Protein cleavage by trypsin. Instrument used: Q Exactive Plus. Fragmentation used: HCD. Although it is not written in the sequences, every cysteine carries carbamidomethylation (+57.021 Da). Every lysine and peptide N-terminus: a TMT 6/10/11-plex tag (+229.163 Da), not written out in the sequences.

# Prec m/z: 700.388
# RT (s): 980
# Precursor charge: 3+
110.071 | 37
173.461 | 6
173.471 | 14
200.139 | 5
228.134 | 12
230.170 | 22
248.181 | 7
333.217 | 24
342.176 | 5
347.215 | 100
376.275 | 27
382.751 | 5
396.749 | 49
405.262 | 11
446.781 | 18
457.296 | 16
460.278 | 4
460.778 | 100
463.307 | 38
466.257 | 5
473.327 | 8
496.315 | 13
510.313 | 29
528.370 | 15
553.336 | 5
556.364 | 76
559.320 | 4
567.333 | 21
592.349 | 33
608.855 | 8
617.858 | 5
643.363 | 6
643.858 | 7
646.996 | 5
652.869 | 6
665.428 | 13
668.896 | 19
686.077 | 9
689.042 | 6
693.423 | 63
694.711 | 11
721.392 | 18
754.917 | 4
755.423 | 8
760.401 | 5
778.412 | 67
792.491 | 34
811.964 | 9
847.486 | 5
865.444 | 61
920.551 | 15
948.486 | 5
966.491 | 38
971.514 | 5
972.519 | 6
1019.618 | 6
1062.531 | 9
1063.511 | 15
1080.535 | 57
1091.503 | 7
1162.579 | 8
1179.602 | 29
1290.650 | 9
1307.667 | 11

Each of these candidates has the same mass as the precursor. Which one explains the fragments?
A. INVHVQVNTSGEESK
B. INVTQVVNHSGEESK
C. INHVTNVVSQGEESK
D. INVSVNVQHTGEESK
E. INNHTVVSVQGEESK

Candidate A. b and y ion matches: 22 for A, 9 for B, 8 for C, 7 for D and 6 for E.

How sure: secure
Assignments: 460.778: b6^2, 347.215: b4^2, 556.364: b3, 778.412: y5, 693.423: b4, 865.444: y6, 1080.535: y8, 396.749: b5^2, 966.491: y7, 463.307: y2, 110.071: imm(H), 792.491: b5, 592.349: y3, 510.313: b7^2, 1179.602: y9, 376.275: y1, 230.170: tag ion, 567.333: b8^2, 721.392: y4, 457.296: b2, 528.370: a3, 1063.511: y8-NH3, 920.551: b6, 665.428: a4, 228.134: internal VQ, 1307.667: y10, 694.711: precursor-NH3^3, 1062.531: y8-H2O, 608.855: b9-H2O^2, 1162.579: y9-NH3, 1019.618: b7, 617.858: b9^2, 760.401: y5-H2O, 342.176: internal QVN, 200.139: internal VQ-CO, 948.486: y7-H2O